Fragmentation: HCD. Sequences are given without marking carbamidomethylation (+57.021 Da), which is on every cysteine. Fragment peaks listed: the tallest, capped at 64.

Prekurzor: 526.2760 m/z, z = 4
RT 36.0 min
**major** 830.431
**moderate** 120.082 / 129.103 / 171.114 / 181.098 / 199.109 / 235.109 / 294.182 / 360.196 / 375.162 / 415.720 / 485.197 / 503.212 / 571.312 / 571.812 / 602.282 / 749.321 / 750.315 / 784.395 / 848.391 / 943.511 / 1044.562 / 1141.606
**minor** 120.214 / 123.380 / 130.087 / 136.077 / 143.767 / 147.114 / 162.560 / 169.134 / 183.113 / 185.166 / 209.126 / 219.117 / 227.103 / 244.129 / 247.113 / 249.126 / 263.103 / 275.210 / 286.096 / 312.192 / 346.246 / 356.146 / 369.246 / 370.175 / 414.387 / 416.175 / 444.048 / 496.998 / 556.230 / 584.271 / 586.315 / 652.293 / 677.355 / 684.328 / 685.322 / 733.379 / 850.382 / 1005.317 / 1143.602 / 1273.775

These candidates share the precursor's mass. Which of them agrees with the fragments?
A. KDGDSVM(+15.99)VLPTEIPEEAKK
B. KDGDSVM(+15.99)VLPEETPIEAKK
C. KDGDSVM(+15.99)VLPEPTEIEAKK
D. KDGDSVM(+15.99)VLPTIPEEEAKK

Answer: D
A count of matched b and y ions gives 14 for A, 13 for B, 13 for C and 17 for D.

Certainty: 99%
Assigned peaks: 147.114 is y1, 275.210 is y2, 346.246 is y3, 733.379 is y6, 830.431 is y7, 415.720 is y7++, 943.511 is y8, 1044.562 is y9, 1141.606 is y10, 571.312 is y10++, 244.129 is b2, 416.175 is b4, 503.212 is b5, 602.282 is b6, 749.321 is b7, 375.162 is b7++, 848.391 is b8, 129.103 is y1-H2O, 130.087 is y1-NH3, 586.315 is y5-H2O, 227.103 is b2-NH3, 485.197 is b5-H2O, 584.271 is b6-H2O, 685.322 is b7-CH4SO, 171.114 is int(PT-CO), 181.098 is int(PT-H2O), 199.109 is int(PT), 219.117 is int(VM(+15.99)-CO), 247.113 is int(VM(+15.99)), 294.182 is int(LPT-H2O), 312.192 is int(LPT), 356.146 is int(PEE), 360.196 is int(M(+15.99)VL), 556.230 is int(PEEEA), 684.328 is int(PEEEAK), 571.812 is y10++ iso1